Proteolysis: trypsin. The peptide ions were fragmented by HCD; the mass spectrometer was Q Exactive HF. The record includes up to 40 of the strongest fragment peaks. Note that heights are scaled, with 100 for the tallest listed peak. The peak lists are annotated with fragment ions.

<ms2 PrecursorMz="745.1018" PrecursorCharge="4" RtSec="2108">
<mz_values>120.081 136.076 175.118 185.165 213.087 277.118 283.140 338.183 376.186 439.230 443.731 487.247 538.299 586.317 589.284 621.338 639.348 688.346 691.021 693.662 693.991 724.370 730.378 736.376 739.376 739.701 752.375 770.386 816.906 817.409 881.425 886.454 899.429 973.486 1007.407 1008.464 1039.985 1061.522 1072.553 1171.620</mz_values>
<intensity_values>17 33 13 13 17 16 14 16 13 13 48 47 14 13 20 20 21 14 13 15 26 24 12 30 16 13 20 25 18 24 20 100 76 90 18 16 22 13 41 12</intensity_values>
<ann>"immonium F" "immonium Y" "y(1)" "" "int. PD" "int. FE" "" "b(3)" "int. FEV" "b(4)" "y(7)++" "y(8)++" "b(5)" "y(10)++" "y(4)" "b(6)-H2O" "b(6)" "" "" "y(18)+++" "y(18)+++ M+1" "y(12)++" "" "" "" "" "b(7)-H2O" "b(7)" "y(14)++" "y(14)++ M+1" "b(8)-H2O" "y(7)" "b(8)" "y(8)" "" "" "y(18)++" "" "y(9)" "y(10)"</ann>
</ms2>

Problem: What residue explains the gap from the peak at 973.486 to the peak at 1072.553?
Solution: A residue mass of 99.068, that of valine (V), matches the observed gap of 99.067.

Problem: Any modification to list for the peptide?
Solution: Yes - oxidation on M12.

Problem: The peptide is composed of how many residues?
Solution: 26 residues.

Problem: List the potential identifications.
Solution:
1. ISHTVTMEPDSM[Oxidation]GQFEVVSPTVNHYR (prob. 95%)

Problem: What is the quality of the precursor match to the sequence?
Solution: Referenced to the computed m/z of 745.1009, the error is +1.2 ppm.

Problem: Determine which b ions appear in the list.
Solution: b3, b4, b5, b6, b7 and b8.

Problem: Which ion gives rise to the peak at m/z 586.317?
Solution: m/z 586.317 is y(10)++: the last 10 residues (VVSPTVNHYR), charge 2+.

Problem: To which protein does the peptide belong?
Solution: ferroxidase (CP, A0A8D3DZD5), residues 693 to 718 (other genes whose proteins hold it: 1).